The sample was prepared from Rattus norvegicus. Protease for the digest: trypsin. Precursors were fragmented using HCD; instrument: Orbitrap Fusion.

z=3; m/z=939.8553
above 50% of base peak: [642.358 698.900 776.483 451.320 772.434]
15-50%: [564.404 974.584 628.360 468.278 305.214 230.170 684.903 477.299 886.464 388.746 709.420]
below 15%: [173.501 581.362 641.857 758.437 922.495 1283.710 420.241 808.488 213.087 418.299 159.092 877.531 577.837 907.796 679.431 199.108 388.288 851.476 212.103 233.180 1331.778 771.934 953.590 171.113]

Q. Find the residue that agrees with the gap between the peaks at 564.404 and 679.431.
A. A gap of 115.027 fits aspartate (D), residue mass 115.027.

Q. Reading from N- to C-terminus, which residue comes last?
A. K, that is, lysine.

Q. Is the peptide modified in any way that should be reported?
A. Yes, it is modified: a TMTpro tag on the N-terminus, a TMTpro tag on K1 and a TMTpro tag on K16.

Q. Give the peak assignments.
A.
y1 +K[TMTpro]: 451.32
y2 +I: 564.40
y3 +D: 679.43
y4 +P: 776.48
y4^2: 388.75
y5 +T: 877.53
y6 +P: 974.58
b3 +[TMTpro]-K[TMTpro]TD: 953.59
b3^2: 477.30
b5^2 +NS: 577.84
b6 +E: 1283.71
b6^2: 642.36
b7^2 +I: 698.90
b8^2 +F: 772.43
b10^2 +WN: 922.50
int. PT-28: 171.11
int. PT: 199.11
int. NP: 212.10
int. PD: 213.09
immonium W: 159.09
intact tag: 305.21

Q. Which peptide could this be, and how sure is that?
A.
  [TMTpro]-K[TMTpro]TDNSEIFWNPTPDIK[TMTpro] (confidence 99%)

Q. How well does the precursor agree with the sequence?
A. The theoretical m/z is 939.8583, which gives an error of -3.2 ppm.

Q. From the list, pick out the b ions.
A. b3, b5, b6, b7, b8 and b10.

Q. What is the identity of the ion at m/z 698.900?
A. At m/z 698.900: b7^2, corresponding to the first 7 residues (KTDNSEI), charge 2+.